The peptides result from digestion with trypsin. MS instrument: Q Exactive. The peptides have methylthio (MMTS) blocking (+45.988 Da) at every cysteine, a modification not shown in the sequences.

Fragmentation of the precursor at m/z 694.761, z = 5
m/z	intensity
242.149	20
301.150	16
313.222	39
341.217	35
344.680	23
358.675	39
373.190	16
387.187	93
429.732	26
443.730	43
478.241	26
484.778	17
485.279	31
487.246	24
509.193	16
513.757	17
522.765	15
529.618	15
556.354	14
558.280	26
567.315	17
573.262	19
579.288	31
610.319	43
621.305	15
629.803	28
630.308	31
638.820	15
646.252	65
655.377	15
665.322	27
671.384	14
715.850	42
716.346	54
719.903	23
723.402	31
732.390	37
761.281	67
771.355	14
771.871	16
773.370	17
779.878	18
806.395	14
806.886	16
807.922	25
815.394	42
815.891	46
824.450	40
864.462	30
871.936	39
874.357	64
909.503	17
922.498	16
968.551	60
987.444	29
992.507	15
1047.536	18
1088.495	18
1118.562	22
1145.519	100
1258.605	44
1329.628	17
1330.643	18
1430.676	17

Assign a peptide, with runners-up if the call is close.
#1 YRSTAHGISAASGKVGAIIAQTALGTLIDHNCAR - 0.99

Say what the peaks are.
* 509.193 = y4
* 646.252 = y5
* 761.281 = y6
* 874.357 = y7
* 987.444 = y8
* 1088.495 = y9
* 1145.519 = y10
* 573.262 = y10++
* 1258.605 = y11
* 629.803 = y11++
* 1329.628 = y12
* 665.322 = y12++
* 1430.676 = y13
* 715.850 = y13++
* 779.878 = y14++
* 815.394 = y15++
* 871.936 = y16++
* 992.507 = y19++
* 579.288 = b5
* 716.346 = b6
* 358.675 = b6++
* 773.370 = b7
* 387.187 = b7++
* 443.730 = b8++
* 487.246 = b9++
* 522.765 = b10++
* 558.280 = b11++
* 630.308 = b13++
* 807.922 = b17++
* 864.462 = b18++
* 771.355 = y14-NH3++
* 806.395 = y15-H2O++
* 806.886 = y15-NH3++
* 478.241 = b9-H2O++
* 513.757 = b10-H2O++
* 621.305 = b13-H2O++
* 242.149 = int. GAI
* 301.150 = int. AQT
* 341.217 = int. VGAI
* 815.891 = y15++ iso1
* 1330.643 = y12 iso1

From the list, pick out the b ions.
b5, b6, b7, b8, b9, b10, b11, b13, b17 and b18.

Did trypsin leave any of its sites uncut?
The chain stayed uncut after R2 and K14, which makes 2.

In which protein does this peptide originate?
Inorganic phosphate transporter PHO84 (PHO84, P25297), residues 479 to 512.

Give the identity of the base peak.
m/z 1145.519 is y10: the last 10 residues (GTLIDHNCAR), charge 1+.